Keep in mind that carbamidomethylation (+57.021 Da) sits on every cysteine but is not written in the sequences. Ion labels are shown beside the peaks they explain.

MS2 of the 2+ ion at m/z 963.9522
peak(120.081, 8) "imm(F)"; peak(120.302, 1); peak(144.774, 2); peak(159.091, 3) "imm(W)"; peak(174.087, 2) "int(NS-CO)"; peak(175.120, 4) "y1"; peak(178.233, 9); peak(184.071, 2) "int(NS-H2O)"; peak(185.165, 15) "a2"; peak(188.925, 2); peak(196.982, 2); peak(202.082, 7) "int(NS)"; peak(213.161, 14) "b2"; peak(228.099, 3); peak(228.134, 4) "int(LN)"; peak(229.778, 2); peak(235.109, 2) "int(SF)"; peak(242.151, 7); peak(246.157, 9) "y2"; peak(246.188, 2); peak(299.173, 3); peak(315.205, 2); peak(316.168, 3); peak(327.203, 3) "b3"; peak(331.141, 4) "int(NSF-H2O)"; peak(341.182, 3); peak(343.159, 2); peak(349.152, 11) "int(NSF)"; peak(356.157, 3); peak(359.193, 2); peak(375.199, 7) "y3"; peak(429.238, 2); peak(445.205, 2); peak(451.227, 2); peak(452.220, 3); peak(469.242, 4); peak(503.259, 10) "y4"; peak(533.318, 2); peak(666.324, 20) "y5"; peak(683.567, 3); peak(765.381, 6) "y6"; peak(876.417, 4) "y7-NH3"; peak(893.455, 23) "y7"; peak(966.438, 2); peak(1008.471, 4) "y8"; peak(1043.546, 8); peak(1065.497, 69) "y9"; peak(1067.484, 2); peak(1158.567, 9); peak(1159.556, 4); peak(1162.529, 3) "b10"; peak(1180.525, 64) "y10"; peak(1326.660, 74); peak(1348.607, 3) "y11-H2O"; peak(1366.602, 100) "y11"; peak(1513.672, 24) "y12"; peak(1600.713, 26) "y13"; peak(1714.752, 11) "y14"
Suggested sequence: VLNSFWDGDQVYQEAR
Est. probability: 0.99
Modified residues: none; Error: -0.5 ppm; Explained intensity: 73%; Bonds covered: 14 of 15; Species: Trichoplusia ni; Measured neutral mass: 1925.890 Da

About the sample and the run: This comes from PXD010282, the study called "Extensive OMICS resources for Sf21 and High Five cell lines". The study covers Spodoptera frugiperda and Trichoplusia ni. Recorded for this sample: strain: High Five; material: cells; extract: tryptic peptides, high pH reversed-phase prefractionated; method: MaxQuant Andromeda peak list, HCD FTMS. Cleaved with trypsin. Fragments with a clear isotope pattern were recalculated as singly charged ions.